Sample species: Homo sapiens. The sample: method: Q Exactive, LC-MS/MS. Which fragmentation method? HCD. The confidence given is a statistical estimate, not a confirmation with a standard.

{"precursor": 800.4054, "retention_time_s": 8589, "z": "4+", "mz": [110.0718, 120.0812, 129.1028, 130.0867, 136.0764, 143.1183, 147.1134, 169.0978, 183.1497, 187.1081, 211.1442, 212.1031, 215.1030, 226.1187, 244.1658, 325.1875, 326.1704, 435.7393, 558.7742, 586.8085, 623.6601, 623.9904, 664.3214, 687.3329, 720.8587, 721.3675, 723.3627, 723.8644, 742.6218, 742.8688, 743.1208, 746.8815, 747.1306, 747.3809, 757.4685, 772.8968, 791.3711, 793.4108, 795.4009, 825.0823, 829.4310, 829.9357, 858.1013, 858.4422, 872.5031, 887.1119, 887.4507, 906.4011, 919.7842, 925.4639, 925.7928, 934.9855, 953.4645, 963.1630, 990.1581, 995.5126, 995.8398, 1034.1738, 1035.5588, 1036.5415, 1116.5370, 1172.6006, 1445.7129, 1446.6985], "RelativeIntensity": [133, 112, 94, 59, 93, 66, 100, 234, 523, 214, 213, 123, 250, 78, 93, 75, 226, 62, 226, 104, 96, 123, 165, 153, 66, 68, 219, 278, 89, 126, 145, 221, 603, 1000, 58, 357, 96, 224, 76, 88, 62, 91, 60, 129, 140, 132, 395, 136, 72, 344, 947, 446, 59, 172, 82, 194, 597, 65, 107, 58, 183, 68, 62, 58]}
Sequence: VDPLDSTSRIMDPNIVGSEHYDVARGVQK
Estimated probability: 99%
Formula: C136H220N40O47S | Monoisotopic mass: 3197.5775 Da | Precursor mass error: +4.7 ppm | Matched intensity: 70% | Bonds covered: 15 of 28 | Protein match: ATP synthase F(1) complex subunit beta, mitochondrial (ATP5F1B, P06576) | Location: 398-426 | Neutral mass: 3197.592 Da | Residues the ladder does not order: V1-D2, T7-S8, R9-D12, P13-N14, G17-E19, V23-Q28
Interpreted peaks:
- Imm-H, 110.07
- y1-H2O, 129.10
- y1-NH3, 130.09
- Imm-Y, 136.08
- y1, 147.11
- a2, 187.11
- b2, 215.10
- int(PNI), 325.19
- int(DPL), 326.17
- y10++, 586.81
- y17+++, 623.66
- y17+++ isotope, 623.99
- y13++, 723.36
- y13++ isotope, 723.86
- y27++++, 746.88
- y27++++ isotope, 747.13
- y27++++ 2nd isotope, 747.38
- y7, 757.47
- y14++, 772.90
- y21+++, 795.40
- y15++, 829.43
- y15++ isotope, 829.94
- y23+++, 858.10
- y23+++ isotope, 858.44
- y8, 872.50
- y24+++, 887.11
- y24+++ isotope, 887.45
- y25+++, 925.46
- y25+++ isotope, 925.79
- y17++, 934.99
- b9-H2O, 953.46
- y26+++, 963.16
- y27+++, 995.51
- y27+++ isotope, 995.84
- y9, 1035.56
- y10, 1172.60
- y13, 1445.71